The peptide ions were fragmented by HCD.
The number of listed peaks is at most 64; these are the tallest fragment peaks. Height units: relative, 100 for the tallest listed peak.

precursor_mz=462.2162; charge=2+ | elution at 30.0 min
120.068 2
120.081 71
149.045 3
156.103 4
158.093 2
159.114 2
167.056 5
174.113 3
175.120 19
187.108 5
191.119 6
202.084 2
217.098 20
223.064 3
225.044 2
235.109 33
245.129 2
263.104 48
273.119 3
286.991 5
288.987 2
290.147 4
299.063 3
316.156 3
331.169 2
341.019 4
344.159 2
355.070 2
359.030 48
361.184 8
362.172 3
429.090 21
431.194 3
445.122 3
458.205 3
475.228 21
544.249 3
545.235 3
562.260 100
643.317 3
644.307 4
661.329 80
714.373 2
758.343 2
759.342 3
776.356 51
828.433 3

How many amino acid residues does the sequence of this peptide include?
It contains 8 residues.

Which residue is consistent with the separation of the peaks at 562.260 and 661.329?
The residue matching the gap of 99.069 is valine (V), residue mass 99.068.

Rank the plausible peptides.
1. FDVSNADR, probability 0.99

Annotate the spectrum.
immonium F = 120.081 | y1-17 = 158.093 | VS-28 internal = 159.114 | y1 = 175.120 | VS internal = 187.108 | SN internal = 202.084 | a2 = 235.109 | b2 = 263.104 | y2-17 = 273.119 | y2 = 290.147 | y6(2+) = 331.169 | b3-18 = 344.159 | y3 = 361.184 | b3 = 362.172 | b4-18 = 431.194 | y4-17 = 458.205 | y4 = 475.228 | y5-18 = 544.249 | b5-18 = 545.235 | y5 = 562.260 | y6-18 = 643.317 | y6-17 = 644.307 | y6 = 661.329 | y7-18 = 758.343 | y7 = 776.356

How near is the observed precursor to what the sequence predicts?
The error is +3.7 ppm, given a calculated m/z of 462.2145.